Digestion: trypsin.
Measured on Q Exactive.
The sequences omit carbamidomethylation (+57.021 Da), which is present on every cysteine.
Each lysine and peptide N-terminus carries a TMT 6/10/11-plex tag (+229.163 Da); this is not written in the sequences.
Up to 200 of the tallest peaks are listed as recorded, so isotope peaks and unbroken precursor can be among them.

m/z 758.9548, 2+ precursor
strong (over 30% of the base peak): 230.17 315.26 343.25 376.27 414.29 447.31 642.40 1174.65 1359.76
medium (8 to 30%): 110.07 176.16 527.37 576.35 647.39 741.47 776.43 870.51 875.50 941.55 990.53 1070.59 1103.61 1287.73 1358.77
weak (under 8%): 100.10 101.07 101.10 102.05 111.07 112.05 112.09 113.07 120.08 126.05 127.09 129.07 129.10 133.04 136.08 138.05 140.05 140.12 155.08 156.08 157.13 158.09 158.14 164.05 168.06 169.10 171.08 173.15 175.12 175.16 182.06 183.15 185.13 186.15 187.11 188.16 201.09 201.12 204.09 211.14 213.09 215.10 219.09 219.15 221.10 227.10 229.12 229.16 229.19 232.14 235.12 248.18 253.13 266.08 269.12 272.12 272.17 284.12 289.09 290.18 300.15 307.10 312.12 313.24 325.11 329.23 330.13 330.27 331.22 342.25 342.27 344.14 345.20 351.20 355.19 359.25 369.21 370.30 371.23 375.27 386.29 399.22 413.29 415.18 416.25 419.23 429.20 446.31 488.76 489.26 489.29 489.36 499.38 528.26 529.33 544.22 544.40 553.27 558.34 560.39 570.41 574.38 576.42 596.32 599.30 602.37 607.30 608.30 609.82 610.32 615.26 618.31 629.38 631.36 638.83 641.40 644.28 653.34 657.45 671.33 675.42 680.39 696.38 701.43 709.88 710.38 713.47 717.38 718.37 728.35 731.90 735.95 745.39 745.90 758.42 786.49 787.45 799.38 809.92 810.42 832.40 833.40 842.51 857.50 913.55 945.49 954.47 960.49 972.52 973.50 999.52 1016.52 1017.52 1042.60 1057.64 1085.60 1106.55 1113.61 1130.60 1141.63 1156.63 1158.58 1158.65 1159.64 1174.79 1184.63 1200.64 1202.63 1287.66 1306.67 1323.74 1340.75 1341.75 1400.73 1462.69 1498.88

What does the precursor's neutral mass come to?
1515.895 Da [(m/z − 1.00728) × 2].

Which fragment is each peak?
102.05	Imm-E
157.13	internal AI-28
185.13	internal AI
187.11	internal DV-28
201.09	internal EA
201.12	internal ID-28
215.10	internal DV
229.12	internal ID
230.17	tag ion
272.12	internal AEA
300.15	internal AID
312.12	internal EAE-18
315.26	a1
330.13	internal EAE
343.25	b1
344.14	internal DVE
359.25	y1-17
376.27	y1
386.29	a2
399.22	internal AIDV
414.29	b2
415.18	internal DVEA
429.20	internal VEAE
447.31	y2
499.38	a3
527.37	b3
558.34	y3-18
576.35	y3
629.38	y4-18
642.40	b4
647.39	y4
713.47	a5
741.47	b5
776.43	y5
842.51	a6
870.51	b6
875.50	y6
913.55	a7
941.55	b7
972.52	y7-18
973.50	y7-17
990.53	y7
1042.60	a8
1070.59	b8
1085.60	y8-18
1103.61	y8
1141.63	b9
1156.63	y9-18
1174.65	y9

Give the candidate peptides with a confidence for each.
IAIDVEAEAK (confidence 99%)